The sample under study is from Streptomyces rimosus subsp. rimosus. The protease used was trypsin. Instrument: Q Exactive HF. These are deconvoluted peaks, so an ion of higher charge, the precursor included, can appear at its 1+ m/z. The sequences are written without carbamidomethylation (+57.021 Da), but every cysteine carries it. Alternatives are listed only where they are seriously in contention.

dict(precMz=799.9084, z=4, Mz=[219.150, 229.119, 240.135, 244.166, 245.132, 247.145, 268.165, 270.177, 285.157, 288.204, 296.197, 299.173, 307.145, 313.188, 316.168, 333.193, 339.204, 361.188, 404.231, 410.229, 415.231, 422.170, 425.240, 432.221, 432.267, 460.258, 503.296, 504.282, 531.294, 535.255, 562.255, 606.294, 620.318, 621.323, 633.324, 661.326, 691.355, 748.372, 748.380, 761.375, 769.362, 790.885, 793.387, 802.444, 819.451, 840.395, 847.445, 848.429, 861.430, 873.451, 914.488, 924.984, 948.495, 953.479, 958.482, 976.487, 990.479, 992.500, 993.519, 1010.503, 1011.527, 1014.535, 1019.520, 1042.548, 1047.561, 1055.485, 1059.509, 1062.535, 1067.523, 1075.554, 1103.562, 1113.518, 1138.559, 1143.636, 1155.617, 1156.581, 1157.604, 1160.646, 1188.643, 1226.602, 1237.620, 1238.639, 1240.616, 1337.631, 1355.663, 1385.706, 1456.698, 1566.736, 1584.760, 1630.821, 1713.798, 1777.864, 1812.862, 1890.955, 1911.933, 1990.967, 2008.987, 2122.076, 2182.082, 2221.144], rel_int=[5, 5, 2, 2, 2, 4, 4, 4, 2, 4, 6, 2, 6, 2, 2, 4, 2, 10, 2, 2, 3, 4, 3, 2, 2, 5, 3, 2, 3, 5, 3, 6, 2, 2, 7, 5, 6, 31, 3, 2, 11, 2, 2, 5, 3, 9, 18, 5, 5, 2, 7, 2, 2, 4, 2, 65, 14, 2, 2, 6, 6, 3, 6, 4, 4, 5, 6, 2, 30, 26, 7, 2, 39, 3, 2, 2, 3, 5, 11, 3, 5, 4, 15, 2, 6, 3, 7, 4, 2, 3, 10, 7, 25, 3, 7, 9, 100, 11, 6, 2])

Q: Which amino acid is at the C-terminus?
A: That is arginine (R).

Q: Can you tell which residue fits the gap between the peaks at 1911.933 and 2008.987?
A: Spacing 97.054 -> proline (P), residue mass 97.053.

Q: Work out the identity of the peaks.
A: y2+ = 288.20, y4+ = 504.28, y5+ = 633.32, y7+ = 861.43, y8+ = 990.48, y9+ = 1103.56, y10+ = 1240.62, y12+ = 1456.70, y13+ = 1584.76, y14+ = 1713.80, y15+ = 1812.86, y16+ = 1911.93, y17+ = 2008.99, y18+ = 2122.08, y19+ = 2221.14, b5+ = 620.32, b6+ = 691.36, b7+ = 748.37, b8+ = 847.45, b9+ = 976.49, b10+ = 1075.55, b11+ = 1188.64, y11-H2O+ = 1337.63, y13-H2O+ = 1566.74, y17-H2O+ = 1990.97, b9-H2O+ = 958.48, a8+ = 819.45, a9+ = 948.50, a10+ = 1047.56, a11+ = 1160.65, internal-VE = 229.12, internal-PVV = 296.20, internal-PVVE = 425.24

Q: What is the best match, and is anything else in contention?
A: RQTSFAGVEVLPVVEQTDHIEIDESELR 0.99

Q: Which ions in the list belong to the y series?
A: y2, y4, y5, y7, y8, y9, y10, y12, y13, y14, y15, y16, y17, y18 and y19.

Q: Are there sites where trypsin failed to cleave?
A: Missed sites: 1, after R1.

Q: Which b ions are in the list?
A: b5, b6, b7, b8, b9, b10 and b11.

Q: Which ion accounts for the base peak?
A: m/z 2008.987 represents y17+, namely the last 17 residues (PVVEQTDHIEIDESELR), charge 1+.